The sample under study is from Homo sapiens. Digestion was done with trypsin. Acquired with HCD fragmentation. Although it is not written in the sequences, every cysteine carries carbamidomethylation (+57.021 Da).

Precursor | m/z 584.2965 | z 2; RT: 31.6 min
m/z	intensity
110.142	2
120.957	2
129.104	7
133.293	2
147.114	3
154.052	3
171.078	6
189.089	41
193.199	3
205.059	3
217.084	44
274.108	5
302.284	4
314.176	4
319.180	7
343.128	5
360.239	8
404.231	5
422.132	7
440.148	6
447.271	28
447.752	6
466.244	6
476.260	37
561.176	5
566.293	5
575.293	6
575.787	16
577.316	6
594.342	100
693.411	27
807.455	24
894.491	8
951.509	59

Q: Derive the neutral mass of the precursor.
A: With 1.00728 as the proton mass, (m/z − 1.00728) × 2 = 1166.578 Da.

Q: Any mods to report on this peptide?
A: No, none to report.

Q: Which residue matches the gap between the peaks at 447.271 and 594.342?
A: For a gap of 147.071, the match is phenylalanine (F), with residue mass 147.068.

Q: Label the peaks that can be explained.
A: 147.114 [y1 +K] | 360.239 [y3 +GR] | 447.271 [y4 +S] | 594.342 [y5 +F] | 693.411 [y6 +V] | 807.455 [y7 +N] | 404.231 [y7^2+] | 894.491 [y8 +S] | 447.752 [y8^2+] | 951.509 [y9 +G] | 476.260 [y9^2+] | 217.084 [b2 +SE] | 274.108 [b3 +G] | 129.104 [y1-H2O] | 577.316 [y5-NH3] | 343.128 [b4-H2O] | 189.089 [a2] | 575.293 [parent-H2O^2+] | 575.787 [parent-NH3^2+]

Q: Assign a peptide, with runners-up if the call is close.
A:
* SEGSNVFSGRK (prob. 0.99)

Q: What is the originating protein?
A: Postacrosomal sheath WW domain-binding protein (WBP2NL, Q6ICG8), residues 37 to 47.

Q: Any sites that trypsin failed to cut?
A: Yes; the enzyme missed 1, after R10.

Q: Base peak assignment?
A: The peak at m/z 594.342 is assigned to y5, which represents the last 5 residues (FSGRK), charge 1+.

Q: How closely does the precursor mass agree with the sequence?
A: The calculated m/z is 584.2913, so the error is +8.9 ppm.